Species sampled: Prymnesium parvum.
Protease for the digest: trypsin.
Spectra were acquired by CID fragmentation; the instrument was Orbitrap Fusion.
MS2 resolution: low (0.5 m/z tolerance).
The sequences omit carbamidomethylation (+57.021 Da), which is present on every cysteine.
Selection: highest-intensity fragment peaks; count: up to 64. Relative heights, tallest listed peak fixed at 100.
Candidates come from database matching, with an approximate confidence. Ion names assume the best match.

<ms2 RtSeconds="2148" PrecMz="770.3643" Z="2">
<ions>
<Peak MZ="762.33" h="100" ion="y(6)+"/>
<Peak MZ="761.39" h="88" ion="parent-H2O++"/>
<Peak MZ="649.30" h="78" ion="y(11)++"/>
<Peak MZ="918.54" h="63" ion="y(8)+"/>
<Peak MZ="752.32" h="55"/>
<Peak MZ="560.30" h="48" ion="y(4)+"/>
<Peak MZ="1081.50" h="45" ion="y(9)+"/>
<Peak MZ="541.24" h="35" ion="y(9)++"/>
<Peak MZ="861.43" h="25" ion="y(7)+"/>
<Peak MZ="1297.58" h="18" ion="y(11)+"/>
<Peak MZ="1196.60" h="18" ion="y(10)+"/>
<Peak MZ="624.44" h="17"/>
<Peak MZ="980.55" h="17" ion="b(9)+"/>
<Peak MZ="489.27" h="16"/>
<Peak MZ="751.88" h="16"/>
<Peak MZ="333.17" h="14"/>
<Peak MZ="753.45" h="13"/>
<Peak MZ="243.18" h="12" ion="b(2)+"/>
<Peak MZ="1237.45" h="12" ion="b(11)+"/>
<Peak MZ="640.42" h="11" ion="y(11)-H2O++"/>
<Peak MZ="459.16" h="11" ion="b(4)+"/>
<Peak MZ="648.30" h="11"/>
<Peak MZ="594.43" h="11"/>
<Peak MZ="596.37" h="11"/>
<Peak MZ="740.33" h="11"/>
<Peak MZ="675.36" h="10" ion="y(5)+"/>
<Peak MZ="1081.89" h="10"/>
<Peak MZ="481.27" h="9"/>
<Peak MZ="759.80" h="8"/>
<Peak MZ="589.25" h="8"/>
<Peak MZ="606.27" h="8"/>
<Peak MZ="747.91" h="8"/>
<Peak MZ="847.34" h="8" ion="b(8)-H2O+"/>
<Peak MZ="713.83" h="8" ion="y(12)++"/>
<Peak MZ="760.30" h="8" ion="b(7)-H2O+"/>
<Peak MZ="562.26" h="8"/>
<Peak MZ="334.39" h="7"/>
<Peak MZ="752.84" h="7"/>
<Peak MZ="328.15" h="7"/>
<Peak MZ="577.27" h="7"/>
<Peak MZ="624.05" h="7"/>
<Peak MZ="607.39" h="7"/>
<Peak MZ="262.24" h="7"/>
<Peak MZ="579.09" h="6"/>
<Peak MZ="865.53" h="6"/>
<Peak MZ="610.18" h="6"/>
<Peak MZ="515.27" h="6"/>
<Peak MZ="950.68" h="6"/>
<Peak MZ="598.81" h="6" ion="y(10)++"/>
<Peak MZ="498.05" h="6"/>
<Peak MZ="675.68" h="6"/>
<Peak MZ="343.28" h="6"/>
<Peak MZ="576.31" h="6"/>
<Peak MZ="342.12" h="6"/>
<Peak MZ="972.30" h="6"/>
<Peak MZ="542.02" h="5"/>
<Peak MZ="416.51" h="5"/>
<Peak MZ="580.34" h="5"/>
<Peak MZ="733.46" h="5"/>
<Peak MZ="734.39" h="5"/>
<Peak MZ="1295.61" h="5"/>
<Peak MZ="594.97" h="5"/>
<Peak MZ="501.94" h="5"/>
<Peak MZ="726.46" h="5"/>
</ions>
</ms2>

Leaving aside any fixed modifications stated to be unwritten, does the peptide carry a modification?
No modification to report.

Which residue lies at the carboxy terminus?
The residue is arginine (R).

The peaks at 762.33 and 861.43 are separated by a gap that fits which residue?
A gap of 99.10 fits valine (V), residue mass 99.07.

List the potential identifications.
LETDYGVSDEQKR
Match confidence: very strong, 99%